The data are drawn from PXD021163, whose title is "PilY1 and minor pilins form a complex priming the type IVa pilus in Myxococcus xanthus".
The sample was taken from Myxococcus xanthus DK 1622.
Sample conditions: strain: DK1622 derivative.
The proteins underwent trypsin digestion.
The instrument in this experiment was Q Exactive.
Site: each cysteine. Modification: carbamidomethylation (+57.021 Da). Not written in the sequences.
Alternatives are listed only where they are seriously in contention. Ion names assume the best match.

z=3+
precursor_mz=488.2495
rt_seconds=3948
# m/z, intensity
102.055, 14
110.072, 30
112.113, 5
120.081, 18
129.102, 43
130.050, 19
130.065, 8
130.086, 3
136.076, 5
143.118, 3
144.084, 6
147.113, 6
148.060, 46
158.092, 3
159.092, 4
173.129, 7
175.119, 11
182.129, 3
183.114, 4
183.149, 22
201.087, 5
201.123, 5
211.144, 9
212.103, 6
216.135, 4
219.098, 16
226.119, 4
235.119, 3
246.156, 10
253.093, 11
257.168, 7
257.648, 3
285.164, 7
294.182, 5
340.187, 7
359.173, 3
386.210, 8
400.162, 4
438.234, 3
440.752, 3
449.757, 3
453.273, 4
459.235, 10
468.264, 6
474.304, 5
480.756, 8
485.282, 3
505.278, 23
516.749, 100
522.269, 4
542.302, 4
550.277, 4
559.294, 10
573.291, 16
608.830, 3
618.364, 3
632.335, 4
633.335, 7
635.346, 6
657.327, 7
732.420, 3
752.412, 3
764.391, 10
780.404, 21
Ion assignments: 148.060 = y1 +E, 219.098 = y2 +A, 633.335 = b5, 780.404 = b6 +F, 459.235 = b7^2+ +H, 516.749 = b8^2+ +D, 573.291 = b9^2+ +L, 130.050 = y1-H2O, 201.087 = y2-H2O, 752.412 = a6, 253.093 = int. HD, 400.162 = int. FHD, 102.055 = immonium E, 110.072 = immonium H, 120.081 = immonium F, 136.076 = immonium Y
First choice: RYEALFHDLVAE
Estimated confidence: 99%
Mods: none
Molecular formula: C67H99N17O20
Mass error: +1.0 ppm
Explained intensity: 50%
Backbone bonds with an ion: 7 of 11
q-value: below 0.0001
Protein: Glycogen synthase (glgA, Q1DCS0)
Location: 466-477
Order taken from the database: R1-L5